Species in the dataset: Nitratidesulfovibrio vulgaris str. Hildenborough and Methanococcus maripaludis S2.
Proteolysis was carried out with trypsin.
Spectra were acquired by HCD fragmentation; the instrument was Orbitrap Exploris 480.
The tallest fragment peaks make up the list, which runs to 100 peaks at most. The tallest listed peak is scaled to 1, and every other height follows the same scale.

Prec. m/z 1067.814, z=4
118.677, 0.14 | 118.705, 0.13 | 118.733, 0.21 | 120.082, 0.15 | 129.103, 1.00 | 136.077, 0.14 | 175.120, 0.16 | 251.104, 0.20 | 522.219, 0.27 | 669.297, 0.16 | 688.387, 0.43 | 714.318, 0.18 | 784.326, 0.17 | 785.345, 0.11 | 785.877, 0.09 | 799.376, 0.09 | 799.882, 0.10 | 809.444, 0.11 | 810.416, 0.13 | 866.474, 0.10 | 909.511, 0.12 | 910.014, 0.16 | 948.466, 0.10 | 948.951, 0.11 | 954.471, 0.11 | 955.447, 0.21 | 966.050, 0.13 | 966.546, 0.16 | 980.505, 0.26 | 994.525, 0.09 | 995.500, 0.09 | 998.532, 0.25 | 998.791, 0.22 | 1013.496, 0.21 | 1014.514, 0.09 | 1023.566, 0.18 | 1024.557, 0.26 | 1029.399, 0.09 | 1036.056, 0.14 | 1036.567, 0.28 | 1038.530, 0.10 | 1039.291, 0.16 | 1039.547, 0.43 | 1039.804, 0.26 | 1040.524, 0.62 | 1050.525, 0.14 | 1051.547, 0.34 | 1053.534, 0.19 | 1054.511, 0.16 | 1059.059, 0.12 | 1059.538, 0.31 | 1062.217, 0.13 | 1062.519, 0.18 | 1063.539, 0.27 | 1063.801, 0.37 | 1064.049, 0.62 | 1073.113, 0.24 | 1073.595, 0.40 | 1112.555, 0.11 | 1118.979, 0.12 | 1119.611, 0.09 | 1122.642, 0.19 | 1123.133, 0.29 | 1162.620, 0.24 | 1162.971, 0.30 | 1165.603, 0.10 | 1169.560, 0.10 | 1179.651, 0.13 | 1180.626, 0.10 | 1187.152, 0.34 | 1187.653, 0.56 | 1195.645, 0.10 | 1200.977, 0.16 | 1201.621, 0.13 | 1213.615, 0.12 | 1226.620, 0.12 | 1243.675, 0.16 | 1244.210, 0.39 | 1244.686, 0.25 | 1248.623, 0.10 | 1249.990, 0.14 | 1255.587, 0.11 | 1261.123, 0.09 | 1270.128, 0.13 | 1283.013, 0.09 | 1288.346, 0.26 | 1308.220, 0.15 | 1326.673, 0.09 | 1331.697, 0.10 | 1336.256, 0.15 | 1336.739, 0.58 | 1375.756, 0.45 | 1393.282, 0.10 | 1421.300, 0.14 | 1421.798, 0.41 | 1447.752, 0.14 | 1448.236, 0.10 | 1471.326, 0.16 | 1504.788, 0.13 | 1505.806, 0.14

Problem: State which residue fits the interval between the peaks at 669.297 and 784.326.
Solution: Gap: 115.029 | Match: aspartate (D) | Residue mass: 115.027

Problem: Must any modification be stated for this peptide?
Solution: No.

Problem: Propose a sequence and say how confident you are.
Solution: DYKDFDMNGNKVGIGQLEVVDLSILEPVKAGLYEEITR, 0.90

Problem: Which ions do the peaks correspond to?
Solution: y1 175.120, y6 810.416, y8 980.505, y9 1051.547, y10 1179.651, y12 1375.756, y12++ 688.387, y13 1504.788, y14++ 809.444, y16++ 909.511, y17++ 966.050, y18++ 1023.566, y19++ 1073.113, y20++ 1122.642, y21++ 1187.152, y22++ 1243.675, y24++ 1336.256, y26++ 1421.300, b4 522.219, b5 669.297, b6 784.326, b8 1029.399, b12++ 714.318, b14++ 799.376, b17++ 948.466, b19++ 1062.519, b21++ 1169.560, b36+++ 1331.697, y10-NH3 1162.620, b23-NH3++ 1261.123, a2 251.104, prec-NH3++++ 1063.539, F immonium 120.082, Y immonium 136.077, b14++ M+1 799.882, y16++ M+1 910.014, y17++ M+1 966.546, y21++ M+1 1187.653, y26++ M+1 1421.798

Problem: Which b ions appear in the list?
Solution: b4, b5, b6, b8, b12, b14, b17, b19, b21 and b36.